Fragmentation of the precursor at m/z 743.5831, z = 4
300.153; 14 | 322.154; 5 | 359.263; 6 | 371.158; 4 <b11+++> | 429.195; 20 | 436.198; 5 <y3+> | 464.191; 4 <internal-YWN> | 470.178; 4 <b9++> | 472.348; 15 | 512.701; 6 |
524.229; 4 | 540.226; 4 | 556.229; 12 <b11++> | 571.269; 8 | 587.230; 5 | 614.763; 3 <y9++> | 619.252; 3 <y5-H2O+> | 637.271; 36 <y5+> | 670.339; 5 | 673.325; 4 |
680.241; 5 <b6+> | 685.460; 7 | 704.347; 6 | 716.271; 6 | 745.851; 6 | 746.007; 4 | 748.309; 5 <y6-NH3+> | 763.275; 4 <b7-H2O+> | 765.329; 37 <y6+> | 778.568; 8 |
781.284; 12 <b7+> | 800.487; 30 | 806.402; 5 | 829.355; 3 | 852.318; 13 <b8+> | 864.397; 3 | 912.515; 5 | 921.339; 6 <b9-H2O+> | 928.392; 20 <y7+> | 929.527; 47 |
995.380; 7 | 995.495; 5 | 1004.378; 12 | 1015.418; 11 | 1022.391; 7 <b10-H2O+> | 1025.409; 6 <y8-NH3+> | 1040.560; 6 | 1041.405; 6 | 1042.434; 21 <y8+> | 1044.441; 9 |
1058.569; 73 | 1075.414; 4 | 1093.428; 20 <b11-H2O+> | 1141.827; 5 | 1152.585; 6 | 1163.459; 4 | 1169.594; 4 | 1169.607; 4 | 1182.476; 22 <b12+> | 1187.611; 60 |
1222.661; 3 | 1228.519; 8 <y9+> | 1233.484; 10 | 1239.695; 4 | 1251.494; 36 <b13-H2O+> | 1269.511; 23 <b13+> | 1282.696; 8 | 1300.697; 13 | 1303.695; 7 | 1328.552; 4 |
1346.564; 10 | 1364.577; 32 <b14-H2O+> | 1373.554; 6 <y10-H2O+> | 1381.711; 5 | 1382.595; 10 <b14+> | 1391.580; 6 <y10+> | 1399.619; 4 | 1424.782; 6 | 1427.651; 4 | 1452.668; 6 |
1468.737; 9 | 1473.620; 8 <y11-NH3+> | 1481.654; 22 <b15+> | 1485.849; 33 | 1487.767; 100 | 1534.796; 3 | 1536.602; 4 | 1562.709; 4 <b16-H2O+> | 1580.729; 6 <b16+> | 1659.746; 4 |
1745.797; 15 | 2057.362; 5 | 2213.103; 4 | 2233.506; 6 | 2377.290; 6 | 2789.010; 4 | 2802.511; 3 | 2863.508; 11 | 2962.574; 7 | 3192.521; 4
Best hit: HHC[+57.0215]GMGTASTAASIVVYWNYQNSTC[+57.0215]R (confident, 99%)
PTMs: carbamidomethylation on C3 and carbamidomethylation on C25 | Chemical formula: C125H187N39O40S3 | Mass error: +2.5 ppm | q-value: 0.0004 | Taxon: Achromobacter lyticus | Precursor neutral mass: 2970.303 Da | Stretches of unproven order: H1-G6, T10-A11, N22-S23, T24-R26

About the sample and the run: The sample was taken from Mus musculus. Recorded for this sample: treatment: proximity-dependent biotinylation of Lima1 interactors; extract: anti-biotin antibody enrichment of biotinylated peptides. The proteins underwent trypsin digestion. Recorded on timsTOF Pro. Processing: isotope clusters collapsed and converted to charge 1; other peaks left as measured.